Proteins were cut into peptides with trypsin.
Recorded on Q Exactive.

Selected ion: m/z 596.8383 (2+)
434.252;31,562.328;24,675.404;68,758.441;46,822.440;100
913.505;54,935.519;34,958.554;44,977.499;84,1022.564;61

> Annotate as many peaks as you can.
562.33 → y5
675.40 → y6 +L
822.44 → y7 +M[Oxidation]
935.52 → y8 +L
1022.56 → y9 +S
758.44 → y7-CH4SO
958.55 → y9-CH4SO

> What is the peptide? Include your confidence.
1. GLSLM[Oxidation]LQSISK [0.90]

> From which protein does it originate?
Presequence protease 1, chloroplastic/mitochondrial (PREP1, Q9LJL3), residues 504 to 514; it is shared, with other genes numbering 3.